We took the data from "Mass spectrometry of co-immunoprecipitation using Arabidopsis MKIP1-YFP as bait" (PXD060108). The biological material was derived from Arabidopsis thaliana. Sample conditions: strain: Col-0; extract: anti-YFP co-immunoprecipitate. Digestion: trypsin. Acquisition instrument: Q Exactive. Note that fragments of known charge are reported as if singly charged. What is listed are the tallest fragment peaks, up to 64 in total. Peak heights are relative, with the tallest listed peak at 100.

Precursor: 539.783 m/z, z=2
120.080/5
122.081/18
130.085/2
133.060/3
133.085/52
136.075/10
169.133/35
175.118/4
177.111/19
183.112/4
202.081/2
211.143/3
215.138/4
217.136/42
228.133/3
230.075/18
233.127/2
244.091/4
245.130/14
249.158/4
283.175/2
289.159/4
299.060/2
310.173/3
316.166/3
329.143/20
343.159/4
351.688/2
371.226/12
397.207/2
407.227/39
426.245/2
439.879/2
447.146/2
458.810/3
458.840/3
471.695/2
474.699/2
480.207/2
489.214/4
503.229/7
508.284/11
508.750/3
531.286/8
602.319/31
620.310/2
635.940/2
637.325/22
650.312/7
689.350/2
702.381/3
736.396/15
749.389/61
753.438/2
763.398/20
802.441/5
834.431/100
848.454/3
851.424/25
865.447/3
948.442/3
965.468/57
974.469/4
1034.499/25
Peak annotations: 130.085 y1-NH3+; 136.075 imm. Y; 217.136 a2+; 245.130 b2+; 310.173 y2+; 316.166 b3+; 407.227 y3+; 650.312 y5+; 763.398 y6+; 834.431 y7+; 948.442 y8-NH3+; 965.468 y8+
Best hit: IMAINEPYK
How sure: 99%
Chemical formula: C49H79N11O14S | Order not fixed by the main ion series: N5-E6, Y8-K9